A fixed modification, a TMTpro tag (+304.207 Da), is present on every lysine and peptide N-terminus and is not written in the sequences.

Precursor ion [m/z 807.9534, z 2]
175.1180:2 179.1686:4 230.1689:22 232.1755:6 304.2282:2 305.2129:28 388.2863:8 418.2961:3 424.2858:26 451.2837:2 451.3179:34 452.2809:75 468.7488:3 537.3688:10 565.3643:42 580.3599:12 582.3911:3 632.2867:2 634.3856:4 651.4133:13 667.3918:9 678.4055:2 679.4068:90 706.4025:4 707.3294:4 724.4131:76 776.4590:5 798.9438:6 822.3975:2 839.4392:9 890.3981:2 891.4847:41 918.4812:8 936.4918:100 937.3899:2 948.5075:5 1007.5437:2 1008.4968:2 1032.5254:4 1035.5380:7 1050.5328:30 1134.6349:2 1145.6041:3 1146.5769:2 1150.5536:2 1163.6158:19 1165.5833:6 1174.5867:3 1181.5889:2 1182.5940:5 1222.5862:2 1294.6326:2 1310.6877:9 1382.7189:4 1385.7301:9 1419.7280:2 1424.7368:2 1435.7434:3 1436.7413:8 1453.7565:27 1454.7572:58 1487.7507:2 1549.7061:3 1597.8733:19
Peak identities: [(451.3179, "y1"), (580.3599, "y2"), (667.3918, "y3"), (724.4131, "y4"), (839.4392, "y5"), (936.4918, "y6"), (468.7488, "y6 2+"), (1050.5328, "y7"), (1163.6158, "y8"), (452.2809, "b1"), (565.3643, "b2"), (679.4068, "b3"), (776.4590, "b4"), (891.4847, "b5"), (948.5075, "b6"), (1035.5380, "b7"), (706.4025, "y4-H2O"), (918.4812, "y6-H2O"), (1032.5254, "y7-H2O"), (1145.6041, "y8-H2O"), (1146.5769, "b8-H2O"), (424.2858, "a1"), (537.3688, "a2"), (651.4133, "a3"), (1007.5437, "a7"), (798.9438, "precursor-H2O 2+"), (305.2129, "cleaved tag")]
Proposed sequence: FLNPDGSEK
Estimated probability: 0.99
Other contenders: none
Elemental formula: C60[13C]14H117N13[15N]4O22; Precursor mass error: +0.8 ppm; Bond coverage: 8 of 8; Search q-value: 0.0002; Taxon: Mus musculus; Neutral mass: 1613.892 Da

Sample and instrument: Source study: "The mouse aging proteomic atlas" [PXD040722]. Sampled organism(s): Mus musculus. The sample: strain: C57BL/6J; genotype: wild type; mixed in run: ages 6, 15, 24 and 30 months. Digestion: trypsin. MS instrument: Orbitrap Fusion Lumos.